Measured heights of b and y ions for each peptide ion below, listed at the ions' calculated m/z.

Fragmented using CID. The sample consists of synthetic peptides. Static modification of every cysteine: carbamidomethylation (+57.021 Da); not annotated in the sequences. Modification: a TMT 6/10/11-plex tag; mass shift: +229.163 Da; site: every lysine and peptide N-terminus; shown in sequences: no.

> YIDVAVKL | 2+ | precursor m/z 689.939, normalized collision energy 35
393.234 26 b1
489.360 25 y2
506.318 16 b2
588.428 17 y3
621.345 100 b3
624.392 78 b7^2
659.465 27 y4
720.413 18 b4
758.534 79 y5
791.450 23 b5
873.561 32 y6
890.518 18 b6
986.645 27 y7

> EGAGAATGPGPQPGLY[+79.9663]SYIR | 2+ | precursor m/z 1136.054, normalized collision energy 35
359.213 6 b1
416.234 5 b2
451.266 2 y3
487.271 9 b3
538.298 4 y4
544.293 14 b4
615.330 25 b5
686.367 26 b6
781.328 8 y5
787.415 27 b7
844.436 32 b8
892.922 1 y17^2
894.412 3 y6
941.489 4 b9
951.434 8 y7
956.951 1 y19^2
998.510 18 b10
1048.486 100 y8
1176.545 2 y9
1223.622 69 b12
1273.598 22 y10
1320.675 1 b13
1330.619 22 y11
1377.696 2 b14
1427.672 34 y12
1484.693 17 y13
1490.780 5 b15
1585.741 16 y14
1656.778 8 y15
1727.815 3 y16
1733.810 2 b16
1784.837 7 y17
1855.874 2 y18
1912.895 7 y19

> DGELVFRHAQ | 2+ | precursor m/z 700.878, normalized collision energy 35
218.114 2 y2
345.197 54 b1
355.172 16 y3
402.219 6 b2
511.274 9 y4
523.795 50 b7^2
528.783 4 y9^2
531.261 47 b3
592.325 50 b8^2
627.843 100 b9^2
644.345 35 b4
658.342 32 y5
743.414 43 b5
757.410 21 y6
870.494 42 y7
890.482 20 b6
999.537 6 y8
1046.583 19 b7
1056.558 73 y9
1183.642 2 b8
1254.679 4 b9

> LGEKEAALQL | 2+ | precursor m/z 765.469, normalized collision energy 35
343.254 4 b1
400.276 2 b2
501.313 2 y7^2
508.313 15 b5^2
529.318 8 b3
543.832 18 b6^2
565.835 7 y8^2
579.350 38 b7^2
594.345 2 y9^2
635.892 55 b8^2
644.361 10 y6
699.922 100 b9^2
1001.619 6 y7
1015.619 3 b5
1086.656 4 b6
1130.662 2 y8
1157.693 6 b7
1187.683 8 y9
1270.777 6 b8

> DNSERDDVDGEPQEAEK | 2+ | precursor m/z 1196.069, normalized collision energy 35
376.276 4 y1
505.318 3 y2
576.355 9 y3
675.315 4 b4
705.398 3 y4
831.416 3 b5
858.916 4 y13^2
930.509 36 y6
946.443 15 b6
966.953 2 y15^2
1008.435 3 b16^2
1023.974 28 y16^2
1059.552 2 y7
1061.470 21 b7
1116.573 100 y8
1160.538 4 b8
1231.600 4 y9
1275.565 89 b9
1330.669 18 y10
1332.587 2 b10
1445.696 13 y11
1461.629 20 b11
1560.723 2 y12
1686.740 1 b13
1716.824 3 y13
1815.783 5 b14

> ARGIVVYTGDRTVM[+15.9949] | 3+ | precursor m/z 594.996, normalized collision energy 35
363.745 1 b5^2
413.279 4 b6^2
479.719 2 y8^2
494.811 6 b7^2
522.270 3 y4
529.253 1 y9^2
545.335 3 b8^2
573.845 100 b9^2
578.787 7 y10^2
631.359 10 b10^2
694.319 5 y6
709.409 3 b11^2
726.482 2 b5
741.890 1 y13^2
795.367 5 y7
809.467 3 b13^2
825.551 2 b6
958.430 2 y8

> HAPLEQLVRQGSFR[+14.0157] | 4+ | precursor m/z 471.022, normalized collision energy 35
184.118 1 b1^2
219.637 5 b2^2
240.632 1 y4^2
268.163 17 b3^2
324.705 24 b4^2
326.194 1 y8^3
336.203 1 y2
367.229 22 b1
368.881 1 y9^3
382.712 10 y6^2
389.226 26 b5^2
411.895 1 y10^3
423.235 3 y3
425.257 5 b9^3
432.246 32 y7^2
438.266 64 b2
449.589 1 y11^3
453.256 22 b6^2
480.257 2 y4
481.940 69 y12^3
488.788 31 y8^2
505.619 16 y13^3
509.798 8 b7^2
515.961 2 b12^3
552.817 69 y9^2
559.332 1 b8^2
608.315 20 y5
617.339 100 y10^2
648.403 6 b4
673.881 34 y11^2
722.407 30 y12^2
777.446 3 b5

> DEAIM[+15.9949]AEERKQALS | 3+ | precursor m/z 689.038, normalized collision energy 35
466.298 50 y6^2
530.819 100 y7^2
658.361 25 b4
923.990 50 b12^2

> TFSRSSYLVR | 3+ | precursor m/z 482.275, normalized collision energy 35
175.119 28 y1
274.187 5 y2
331.218 9 b1
361.213 28 b4^2
362.703 2 y6^2
387.271 15 y3
404.729 4 b5^2
440.754 10 y7^2
448.245 10 b6^2
478.286 2 b2
529.777 24 b7^2
550.335 19 y4
557.804 3 y9^2
565.318 10 b3
586.319 100 b8^2
635.853 98 b9^2
637.367 27 y5
724.399 18 y6
808.451 1 b5
1058.547 1 b7
1171.631 3 b8

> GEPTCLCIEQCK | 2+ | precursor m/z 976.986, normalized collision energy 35
287.192 5 b1
376.276 16 y1
416.234 60 b2
513.287 4 b3
536.306 25 y2
614.335 8 b4
664.365 47 y3
769.372 8 y10^2
774.365 18 b5
793.408 47 y4
887.449 29 b6
906.492 26 y5
1047.480 27 b7
1066.522 44 y6
1160.564 18 b8
1179.606 25 y7
1289.607 43 b9
1339.637 17 y8
1417.665 17 b10
1440.685 5 y9
1537.737 100 y10
1577.696 8 b11
1666.780 3 y11

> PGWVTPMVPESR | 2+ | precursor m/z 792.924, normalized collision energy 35
262.151 30 y2
384.244 14 b2
391.194 2 y3
488.246 29 y4
508.266 2 y9^2
570.324 57 b3
587.315 10 y5
601.305 3 y10^2
629.816 4 y11^2
669.392 52 b4
718.355 5 y6
770.440 100 b5
815.408 53 y7
916.456 52 y8
998.533 29 b7
1015.524 55 y9
1097.602 78 b8
1194.654 1 b9
1201.603 15 y10
1258.625 13 y11
1323.697 57 b10
1410.729 10 b11

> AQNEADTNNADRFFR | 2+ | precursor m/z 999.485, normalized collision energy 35
429.266 3 b2
469.256 14 y3
543.309 4 b3
570.781 1 y9^2
625.357 37 y4
672.351 12 b4
743.389 6 b5
765.361 2 b12^2
785.356 2 y13^2
811.421 2 y6
838.895 2 b13^2
849.385 1 y14^2
858.415 100 b6
912.429 15 b14^2
925.464 3 y7
959.463 5 b7
1073.506 5 b8
1140.554 45 y9
1187.549 4 b9
1255.581 1 y10
1258.586 2 b10
1326.619 5 y11
1373.613 50 b11
1529.714 2 b12
1823.851 5 b14